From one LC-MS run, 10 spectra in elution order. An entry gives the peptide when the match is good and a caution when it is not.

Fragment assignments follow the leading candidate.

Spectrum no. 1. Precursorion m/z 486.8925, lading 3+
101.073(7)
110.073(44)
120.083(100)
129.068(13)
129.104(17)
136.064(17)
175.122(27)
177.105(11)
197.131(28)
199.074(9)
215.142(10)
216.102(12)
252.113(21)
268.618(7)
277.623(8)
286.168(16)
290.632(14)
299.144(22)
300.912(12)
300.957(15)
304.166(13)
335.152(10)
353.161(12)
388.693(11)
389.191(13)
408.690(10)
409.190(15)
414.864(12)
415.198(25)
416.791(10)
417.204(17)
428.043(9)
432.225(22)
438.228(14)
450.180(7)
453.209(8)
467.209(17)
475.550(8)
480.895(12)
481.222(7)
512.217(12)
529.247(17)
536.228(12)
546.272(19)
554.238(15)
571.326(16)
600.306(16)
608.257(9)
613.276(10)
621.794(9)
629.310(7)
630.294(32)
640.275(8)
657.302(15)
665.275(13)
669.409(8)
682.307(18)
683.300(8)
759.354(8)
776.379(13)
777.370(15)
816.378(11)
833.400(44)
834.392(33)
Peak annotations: -
Best hit: none found

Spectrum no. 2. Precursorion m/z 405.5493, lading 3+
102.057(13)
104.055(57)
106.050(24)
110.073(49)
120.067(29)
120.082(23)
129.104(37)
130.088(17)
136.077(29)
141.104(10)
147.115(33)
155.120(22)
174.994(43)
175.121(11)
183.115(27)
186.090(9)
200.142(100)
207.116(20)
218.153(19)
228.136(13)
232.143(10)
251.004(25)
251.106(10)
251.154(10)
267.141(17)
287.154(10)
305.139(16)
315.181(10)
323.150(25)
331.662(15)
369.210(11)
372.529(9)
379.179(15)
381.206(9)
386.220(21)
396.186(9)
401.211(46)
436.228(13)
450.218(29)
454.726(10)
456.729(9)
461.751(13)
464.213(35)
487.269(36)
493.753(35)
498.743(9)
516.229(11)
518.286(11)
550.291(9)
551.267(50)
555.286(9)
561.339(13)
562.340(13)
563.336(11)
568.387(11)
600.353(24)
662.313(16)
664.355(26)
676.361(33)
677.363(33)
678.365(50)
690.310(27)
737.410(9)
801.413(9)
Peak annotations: 175.121 is y1, 232.143 is y2, 379.179 is y3, 450.218 is y4, 551.267 is y5, 664.355 is y6, 801.413 is y7, 401.211 is y7²⁺, 493.753 is y9²⁺, 550.291 is y10²⁺, 228.136 is b2, 315.181 is y3-CH4SO, 386.220 is y4-CH4SO, 487.269 is y5-CH4SO, 600.353 is y6-CH4SO, 737.410 is y7-CH4SO, 369.210 is y7-CH4SO²⁺, 456.729 is y8-NH3²⁺, 461.751 is y9-CH4SO²⁺, 396.186 is b4-NH3, 200.142 is a2, 323.150 is GQH internal, 104.055 is Imm-M, 110.073 is Imm-H
Best hit: NLGQHLTAM[Oxidation]GR selected as M+1 (prob. 99%)

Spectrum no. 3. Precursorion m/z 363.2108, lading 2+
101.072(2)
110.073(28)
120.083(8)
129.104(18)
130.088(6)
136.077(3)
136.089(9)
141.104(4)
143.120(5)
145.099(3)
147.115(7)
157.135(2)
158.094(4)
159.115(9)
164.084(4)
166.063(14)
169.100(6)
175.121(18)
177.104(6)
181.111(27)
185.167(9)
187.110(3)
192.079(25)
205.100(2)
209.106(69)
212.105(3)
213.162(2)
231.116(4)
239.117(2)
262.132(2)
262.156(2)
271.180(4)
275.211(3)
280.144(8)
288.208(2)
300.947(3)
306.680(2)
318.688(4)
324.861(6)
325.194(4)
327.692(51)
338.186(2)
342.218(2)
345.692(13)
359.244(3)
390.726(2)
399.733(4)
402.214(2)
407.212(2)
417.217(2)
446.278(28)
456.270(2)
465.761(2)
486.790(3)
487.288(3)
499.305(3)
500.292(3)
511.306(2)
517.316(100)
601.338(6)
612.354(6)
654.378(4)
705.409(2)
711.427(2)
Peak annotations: 175.121 is y1, 288.208 is y2, 359.244 is y3, 446.278 is y4, 517.316 is y5, 654.378 is y6, 327.692 is y6²⁺, 209.106 is b2, 280.144 is b3, 158.094 is y1-NH3, 271.180 is y2-NH3, 342.218 is y3-NH3, 499.305 is y5-H2O, 500.292 is y5-NH3, 318.688 is y6-H2O²⁺, 262.132 is b3-H2O, 181.111 is a2, 110.073 is Imm-H
Best hit: AHASALR (prob. 99%)

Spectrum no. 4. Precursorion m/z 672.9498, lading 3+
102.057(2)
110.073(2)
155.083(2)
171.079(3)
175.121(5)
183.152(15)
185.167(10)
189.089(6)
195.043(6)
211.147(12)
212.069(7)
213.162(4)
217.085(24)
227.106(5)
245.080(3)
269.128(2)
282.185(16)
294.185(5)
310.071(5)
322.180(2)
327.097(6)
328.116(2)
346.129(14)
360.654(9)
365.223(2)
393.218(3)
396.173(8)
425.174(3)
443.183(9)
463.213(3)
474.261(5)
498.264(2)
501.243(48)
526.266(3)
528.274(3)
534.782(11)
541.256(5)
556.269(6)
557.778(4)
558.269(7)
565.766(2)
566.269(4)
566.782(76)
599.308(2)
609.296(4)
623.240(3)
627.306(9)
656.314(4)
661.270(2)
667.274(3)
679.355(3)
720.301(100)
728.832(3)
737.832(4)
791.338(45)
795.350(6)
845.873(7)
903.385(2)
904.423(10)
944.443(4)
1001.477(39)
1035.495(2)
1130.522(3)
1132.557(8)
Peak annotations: 175.121 is y1, 944.443 is y8, 541.256 is y9²⁺, 737.832 is y12²⁺, 795.350 is y13²⁺, 845.873 is y14²⁺, 903.385 is y15²⁺, 212.069 is b2, 327.097 is b3, 728.832 is y12-H2O²⁺, 195.043 is b2-NH3, 310.071 is b3-NH3, 667.274 is precursor-NH3³⁺, 102.057 is Imm-E, 110.073 is Imm-H
Best hit: N[Ammonia-loss]NDTDETYHGFENHQGR (prob. 20%); or NN[Ammonia-loss]DTDETYHGFENHQGR (prob. 20%)
Same sequence; the site is what is uncertain.

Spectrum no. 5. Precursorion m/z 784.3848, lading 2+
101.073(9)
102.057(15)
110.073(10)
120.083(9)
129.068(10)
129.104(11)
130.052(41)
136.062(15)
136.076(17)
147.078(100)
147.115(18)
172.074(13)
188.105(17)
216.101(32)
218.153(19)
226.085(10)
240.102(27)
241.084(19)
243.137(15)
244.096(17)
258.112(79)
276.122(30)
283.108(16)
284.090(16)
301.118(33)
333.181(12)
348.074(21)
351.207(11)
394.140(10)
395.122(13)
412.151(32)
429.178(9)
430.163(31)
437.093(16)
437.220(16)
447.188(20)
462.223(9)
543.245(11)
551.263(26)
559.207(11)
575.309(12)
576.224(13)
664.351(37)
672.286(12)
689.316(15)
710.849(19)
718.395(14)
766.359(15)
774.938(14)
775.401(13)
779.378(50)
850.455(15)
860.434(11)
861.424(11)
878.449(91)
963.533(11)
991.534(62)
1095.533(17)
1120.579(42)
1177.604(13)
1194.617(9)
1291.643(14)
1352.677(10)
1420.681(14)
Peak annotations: 147.115 is y1, 218.153 is y2, 333.181 is y3, 462.223 is y4, 575.309 is y5, 1095.533 is y9, 1352.677 is y12, 216.101 is b2, 129.104 is y1-H2O, 188.105 is a2, 102.057 is Imm-E, 136.076 is Imm-Y
Best hit: NTGTVDEYIIEN[Deamidated]AK (prob. 90%)

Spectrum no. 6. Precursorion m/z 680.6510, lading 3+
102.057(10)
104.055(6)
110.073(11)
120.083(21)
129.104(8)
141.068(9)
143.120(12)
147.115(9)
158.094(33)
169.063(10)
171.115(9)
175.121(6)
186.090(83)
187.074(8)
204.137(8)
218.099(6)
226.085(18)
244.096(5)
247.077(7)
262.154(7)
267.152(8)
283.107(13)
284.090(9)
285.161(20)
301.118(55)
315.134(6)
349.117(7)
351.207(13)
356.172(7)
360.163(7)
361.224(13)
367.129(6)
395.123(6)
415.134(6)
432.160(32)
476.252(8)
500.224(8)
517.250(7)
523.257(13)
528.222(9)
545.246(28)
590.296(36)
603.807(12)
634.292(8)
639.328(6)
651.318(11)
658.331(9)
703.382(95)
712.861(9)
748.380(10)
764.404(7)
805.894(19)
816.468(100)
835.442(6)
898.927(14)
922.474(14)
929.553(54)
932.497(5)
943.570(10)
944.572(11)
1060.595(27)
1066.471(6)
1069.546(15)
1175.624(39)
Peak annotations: 147.115 is y1, 351.207 is y3, 523.257 is y5, 651.318 is y6, 764.404 is y7, 835.442 is y8, 922.474 is y9, 1069.546 is y10, 603.807 is y11²⁺, 639.328 is y12²⁺, 712.861 is y13²⁺, 748.380 is y14²⁺, 805.894 is y15²⁺, 898.927 is y17²⁺, 244.096 is b2, 301.118 is b3, 129.104 is y1-H2O, 634.292 is y6-NH3, 226.085 is b2-H2O, 283.107 is b3-H2O, 284.090 is b3-NH3, 102.057 is a1, 110.073 is Imm-H, 120.083 is Imm-F
Best hit: ENGEDAFAHFSAIQGDGFK (prob. 75%)

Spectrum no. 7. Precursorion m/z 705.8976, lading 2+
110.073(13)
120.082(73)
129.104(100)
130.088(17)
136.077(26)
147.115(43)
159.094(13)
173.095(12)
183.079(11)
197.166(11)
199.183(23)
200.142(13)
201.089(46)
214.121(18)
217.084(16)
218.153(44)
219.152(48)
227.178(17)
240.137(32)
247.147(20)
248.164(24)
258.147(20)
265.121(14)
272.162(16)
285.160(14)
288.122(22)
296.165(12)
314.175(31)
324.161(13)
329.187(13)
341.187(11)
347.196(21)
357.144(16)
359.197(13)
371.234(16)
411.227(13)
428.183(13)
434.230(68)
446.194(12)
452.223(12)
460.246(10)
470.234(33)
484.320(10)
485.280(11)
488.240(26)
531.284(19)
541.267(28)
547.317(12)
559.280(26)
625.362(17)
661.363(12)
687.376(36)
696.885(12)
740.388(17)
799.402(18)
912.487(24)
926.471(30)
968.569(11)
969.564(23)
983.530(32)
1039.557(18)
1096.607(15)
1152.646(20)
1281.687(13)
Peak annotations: 147.115 is y1, 248.164 is y2, 411.227 is y3, 625.362 is y5, 740.388 is y6, 926.471 is y7, 1039.557 is y8, 1152.646 is y9, 1281.687 is y10, 258.147 is b2, 371.234 is b3, 484.320 is b4, 129.104 is y1-H2O, 130.088 is y1-NH3, 240.137 is b2-H2O, 696.885 is precursor-NH3²⁺, 136.077 is Imm-Y, 159.094 is Imm-W
Best hit: KELLWDLTYTK selected as M+1 (prob. 99%)

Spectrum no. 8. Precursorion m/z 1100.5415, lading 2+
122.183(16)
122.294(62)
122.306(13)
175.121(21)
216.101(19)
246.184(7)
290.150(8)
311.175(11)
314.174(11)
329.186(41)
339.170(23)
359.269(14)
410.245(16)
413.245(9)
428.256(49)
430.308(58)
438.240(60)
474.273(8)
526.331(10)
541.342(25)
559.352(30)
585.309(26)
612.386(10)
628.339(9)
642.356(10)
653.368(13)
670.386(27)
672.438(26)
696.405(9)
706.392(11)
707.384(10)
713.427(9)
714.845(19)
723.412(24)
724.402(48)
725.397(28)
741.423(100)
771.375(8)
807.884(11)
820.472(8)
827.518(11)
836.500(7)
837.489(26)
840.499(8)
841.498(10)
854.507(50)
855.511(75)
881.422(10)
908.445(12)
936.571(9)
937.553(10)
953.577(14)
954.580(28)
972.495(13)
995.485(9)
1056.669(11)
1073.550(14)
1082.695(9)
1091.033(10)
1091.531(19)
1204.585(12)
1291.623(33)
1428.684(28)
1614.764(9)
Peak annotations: 175.121 is y1, 1091.531 is precursor-H2O²⁺
Best hit: DHTFILEN[Deamidated]GDVLALDGENAR (prob. 45%)

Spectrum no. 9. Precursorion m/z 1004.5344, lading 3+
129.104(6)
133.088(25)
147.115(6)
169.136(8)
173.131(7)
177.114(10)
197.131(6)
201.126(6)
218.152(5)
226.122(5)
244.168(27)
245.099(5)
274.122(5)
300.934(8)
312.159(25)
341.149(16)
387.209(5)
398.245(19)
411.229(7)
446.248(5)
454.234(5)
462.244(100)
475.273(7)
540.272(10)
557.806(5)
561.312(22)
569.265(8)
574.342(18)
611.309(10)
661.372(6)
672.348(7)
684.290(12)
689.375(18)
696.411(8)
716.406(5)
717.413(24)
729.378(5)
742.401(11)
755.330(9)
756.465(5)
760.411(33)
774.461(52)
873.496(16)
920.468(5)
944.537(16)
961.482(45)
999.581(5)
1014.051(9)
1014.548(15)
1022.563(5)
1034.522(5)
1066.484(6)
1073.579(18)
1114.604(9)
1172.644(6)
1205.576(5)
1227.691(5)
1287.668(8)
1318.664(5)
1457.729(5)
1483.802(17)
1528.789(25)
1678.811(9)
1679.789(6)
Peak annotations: 147.115 is y1, 218.152 is y2, 462.244 is y4, 561.312 is y5, 689.375 is y6, 760.411 is y7, 873.496 is y8, 944.537 is y9, 1073.579 is y10, 1172.644 is y11, 1287.668 is y12, 1483.802 is y14, 742.401 is y14²⁺, 475.273 is b5, 574.342 is b6, 661.372 is b7, 774.461 is b8, 999.581 is b10, 1114.604 is b11, 557.806 is b11²⁺, 1227.691 is b12, 1457.729 is b14, 729.378 is b14²⁺, 1528.789 is b15, 920.468 is b18²⁺, 1034.522 is b20²⁺, 129.104 is y1-H2O, 201.126 is y2-NH3, 398.245 is y4-CH4SO, 672.348 is y6-NH3, 696.411 is y7-CH4SO, 961.482 is b19-NH3²⁺, 169.136 is PV-CO internal, 197.131 is PV internal, 226.122 is PQ internal, 245.099 is PM[Oxidation] internal, 312.159 is PVD internal, 341.149 is PQD internal, 411.229 is PVDV internal, 454.234 is LPQD internal, 540.272 is PVDVE internal, 569.265 is PQDID internal, 611.309 is PVDVEA internal, 684.290 is PQDIDD internal
Best hit: KGAAFVSLPQDIDDAPVDVEALAQVPM[Oxidation]AK (prob. 70%)

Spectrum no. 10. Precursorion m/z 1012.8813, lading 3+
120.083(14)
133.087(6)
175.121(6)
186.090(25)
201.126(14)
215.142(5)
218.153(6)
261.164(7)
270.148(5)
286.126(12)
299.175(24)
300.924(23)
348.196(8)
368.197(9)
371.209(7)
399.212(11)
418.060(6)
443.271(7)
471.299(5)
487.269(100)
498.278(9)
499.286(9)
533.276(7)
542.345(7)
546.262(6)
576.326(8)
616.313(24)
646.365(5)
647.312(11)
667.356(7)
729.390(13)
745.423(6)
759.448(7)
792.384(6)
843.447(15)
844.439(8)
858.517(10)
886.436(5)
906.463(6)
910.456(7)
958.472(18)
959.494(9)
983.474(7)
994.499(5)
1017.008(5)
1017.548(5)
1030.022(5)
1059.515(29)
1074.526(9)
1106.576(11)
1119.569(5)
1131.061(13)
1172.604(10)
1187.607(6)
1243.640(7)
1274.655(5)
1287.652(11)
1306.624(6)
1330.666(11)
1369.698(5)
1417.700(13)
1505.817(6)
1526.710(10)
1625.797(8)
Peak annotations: 175.121 is y1, 487.269 is y4, 616.313 is y5, 729.390 is y6, 843.447 is y7, 958.472 is y8, 1059.515 is y9, 1172.604 is y10, 1330.666 is y12, 1417.700 is y13, 299.175 is b3, 499.286 is b5, 646.365 is b6, 759.448 is b7, 858.517 is b8, 1030.022 is y19-NH3²⁺, 368.197 is b4-H2O, 471.299 is a5, 186.090 is GQ internal, 201.126 is SI internal, 215.142 is TL internal, 261.164 is IF internal, 270.148 is TPA internal, 348.196 is SIF internal, 546.262 is PATFE internal, 120.083 is Imm-F
Best hit: IGQSIFLVTPATFEISGTLTDNLEPNTR selected as M+2 (prob. 99%)

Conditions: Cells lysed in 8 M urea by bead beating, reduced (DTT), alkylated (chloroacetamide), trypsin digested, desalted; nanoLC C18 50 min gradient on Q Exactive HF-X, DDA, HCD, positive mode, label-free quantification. Recorded for this sample: material: bacterial cells; medium: meat simulation medium; time: exponential growth phase. Proteolysis was carried out with trypsin. Fragmentation by HCD; spectra measured on Q Exactive HF-X.